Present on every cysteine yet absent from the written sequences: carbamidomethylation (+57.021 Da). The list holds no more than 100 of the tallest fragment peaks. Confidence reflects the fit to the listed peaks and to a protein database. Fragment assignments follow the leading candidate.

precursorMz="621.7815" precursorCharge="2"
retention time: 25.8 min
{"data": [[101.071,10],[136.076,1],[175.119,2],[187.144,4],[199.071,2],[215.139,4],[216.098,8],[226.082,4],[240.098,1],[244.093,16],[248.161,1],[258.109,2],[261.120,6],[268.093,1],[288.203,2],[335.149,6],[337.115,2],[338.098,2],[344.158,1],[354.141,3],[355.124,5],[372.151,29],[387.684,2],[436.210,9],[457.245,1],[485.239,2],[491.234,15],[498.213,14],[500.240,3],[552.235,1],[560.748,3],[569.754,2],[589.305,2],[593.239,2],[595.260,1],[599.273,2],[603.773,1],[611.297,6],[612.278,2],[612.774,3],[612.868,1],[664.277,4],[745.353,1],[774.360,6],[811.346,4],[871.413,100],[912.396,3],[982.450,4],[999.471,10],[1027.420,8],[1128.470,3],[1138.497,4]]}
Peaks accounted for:
175.119,y1 +R
335.149,y2 +C
498.213,y3 +Y
611.297,y4 +L
774.360,y5 +Y
387.684,y5²⁺
871.413,y6 +P
436.210,y6²⁺
999.471,y7 +Q
500.240,y7²⁺
244.093,b2 +NE
372.151,b3 +Q
745.353,b6 +PYL
982.450,y7-NH3
226.082,b2-H2O
354.141,b3-H2O
355.124,b3-NH3
216.098,a2
344.158,a3
612.774,precursor-H2O²⁺
240.098,int(EQ-H2O)
258.109,int(EQ)
101.071,Imm-Q
136.076,Imm-Y
ID: NEQPYLYCR - 0.99
Modified residues: only the fixed ones
Explained intensity: 74%
Cleavages seen: 7 of 8
Observed mass: 1241.548 Da
Residues the ladder does not order: N1-E2

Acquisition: Method used for fragmentation: HCD. Source: synthetic peptides.